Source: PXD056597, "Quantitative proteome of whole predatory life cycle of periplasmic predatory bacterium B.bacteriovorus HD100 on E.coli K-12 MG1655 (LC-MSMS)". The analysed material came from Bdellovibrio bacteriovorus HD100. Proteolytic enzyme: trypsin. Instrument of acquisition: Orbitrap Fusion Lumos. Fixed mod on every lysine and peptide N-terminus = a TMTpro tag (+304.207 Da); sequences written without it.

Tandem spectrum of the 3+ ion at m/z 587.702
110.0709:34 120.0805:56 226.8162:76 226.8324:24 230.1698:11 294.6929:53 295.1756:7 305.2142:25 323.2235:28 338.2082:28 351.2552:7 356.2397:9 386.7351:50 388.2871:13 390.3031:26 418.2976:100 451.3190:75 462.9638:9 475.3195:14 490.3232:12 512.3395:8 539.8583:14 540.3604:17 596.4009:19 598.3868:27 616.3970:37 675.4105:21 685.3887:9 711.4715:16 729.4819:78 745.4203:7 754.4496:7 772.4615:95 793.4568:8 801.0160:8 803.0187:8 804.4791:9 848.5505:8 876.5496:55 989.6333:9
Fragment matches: 451.3190 = y1, 294.6929 = y2++, 675.4105 = y3, 338.2082 = y3++, 772.4615 = y4, 386.7351 = y4++, 418.2976 = b1, 616.3970 = b3, 729.4819 = b4, 876.5496 = b5, 989.6333 = b6, 754.4496 = y4-H2O, 598.3868 = b3-H2O, 711.4715 = b4-H2O, 390.3031 = a1, 848.5505 = a5, 110.0709 = Imm-H, 120.0805 = Imm-F, 305.2142 = cleaved tag
Possible peptides:
1. LPTLFIPSHK, very high, 99%
Modified residues: only the fixed ones
Calculated monoisotopic mass: 1760.0846 Da
Bond coverage: 8 of 9
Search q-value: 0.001
Observed mass: 1760.084 Da